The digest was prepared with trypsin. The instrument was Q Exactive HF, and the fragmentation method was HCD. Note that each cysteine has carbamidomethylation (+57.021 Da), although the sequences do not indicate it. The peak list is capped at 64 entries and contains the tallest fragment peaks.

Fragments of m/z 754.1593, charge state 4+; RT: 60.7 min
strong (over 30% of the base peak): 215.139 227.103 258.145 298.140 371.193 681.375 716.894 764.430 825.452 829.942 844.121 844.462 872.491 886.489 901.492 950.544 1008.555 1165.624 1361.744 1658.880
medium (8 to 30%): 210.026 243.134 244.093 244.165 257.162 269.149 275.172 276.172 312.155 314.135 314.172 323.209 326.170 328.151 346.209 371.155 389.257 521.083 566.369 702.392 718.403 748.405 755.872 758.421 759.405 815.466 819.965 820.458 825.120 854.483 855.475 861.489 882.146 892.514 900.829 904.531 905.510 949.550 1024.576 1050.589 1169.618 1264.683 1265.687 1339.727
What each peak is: y2 +QK at 275.172, y3 +A at 346.209, y7 at 764.430, y9 +GK at 949.550, y10 +T at 1050.589, y11 +D at 1165.624, y12 +V at 1264.683, y13 +P at 1361.744, y13++ at 681.375, y14++ +A at 716.894, y16 +PE at 1658.880, y16++ at 829.942, y17++ +L at 886.489, y23+++ at 825.120, y24++ +G at 1265.687, y24+++ at 844.121, y26+++ +GL at 900.829, b3 +AEL at 314.172, b4 +G at 371.193, y2-H2O at 257.162, y2-NH3 at 258.145, b14-NH3++ at 718.403, internal TL at 215.139, internal PE at 227.103, internal EL at 243.134, internal FK at 276.172, internal PEA at 298.140, internal PVD at 312.155, internal PTD at 314.135, internal GPTD at 371.155, internal LFK at 389.257, y23+++ iso1 at 825.452, y24+++ iso1 at 844.462
Best match: AELGLGPTDLFKLPEAPVDTGKGFTLAQK (confidence 0.99)
Modified residues: none
Molecular formula: C138H221N33O42
Cleavages seen: 15 of 28
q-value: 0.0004
Observed mass: 3012.608 Da
Residues the ladder does not order: A1-L3, P7-K12, P14-E15, G21-K22, G23-L26, Q28-K29